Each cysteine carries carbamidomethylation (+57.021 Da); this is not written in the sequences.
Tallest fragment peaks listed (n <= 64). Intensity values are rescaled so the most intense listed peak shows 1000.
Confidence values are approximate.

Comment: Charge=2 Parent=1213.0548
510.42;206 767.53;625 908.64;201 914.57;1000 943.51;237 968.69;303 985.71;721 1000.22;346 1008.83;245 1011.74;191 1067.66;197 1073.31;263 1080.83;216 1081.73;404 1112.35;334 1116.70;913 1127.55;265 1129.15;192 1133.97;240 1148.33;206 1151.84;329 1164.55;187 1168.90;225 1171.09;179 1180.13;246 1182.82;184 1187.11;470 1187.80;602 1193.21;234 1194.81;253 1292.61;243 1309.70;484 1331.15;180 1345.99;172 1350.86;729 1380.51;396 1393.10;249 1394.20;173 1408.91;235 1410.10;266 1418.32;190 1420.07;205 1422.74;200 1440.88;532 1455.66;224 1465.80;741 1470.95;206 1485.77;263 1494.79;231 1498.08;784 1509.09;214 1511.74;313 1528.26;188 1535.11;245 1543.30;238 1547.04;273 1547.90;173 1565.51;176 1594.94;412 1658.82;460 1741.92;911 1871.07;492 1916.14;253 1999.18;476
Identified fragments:
mz,ion
914.57,y8
1116.70,y10
1741.92,y15
1465.80,y13
1350.86,y12
985.71,y9
767.53,y7
1187.80,y11
1440.88,b12
1871.07,y16
1309.70,b11
1999.18,y17
1658.82,b14
1594.94,y14
1000.22,y17++
1511.74,b13
1292.61,b11-NH3
943.51,b8-NH3
1494.79,b13-NH3
510.42,y4
1422.74,b12-H2O
Peptide: NQALQEFEDYAMAFSGLYSLK (prob. 99%)
PTMs: none; Molecular formula: C110H161N25O35S; Error: -14.7 ppm; Observed mass: 2424.095 Da; Order not shown by the fragments: N1-L4, S15-L17, Y18-K21

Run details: Sample source (organism): Bacillus subtilis subsp. subtilis str. 168. The sample: strain: 168 trp+; material: cells (intracellular proteins); extract: Arg-C digest; method: LTQ Orbitrap Elite, CID. Fragmentation method: CID. Fragments were measured at unit resolution, so match them within 0.5 m/z.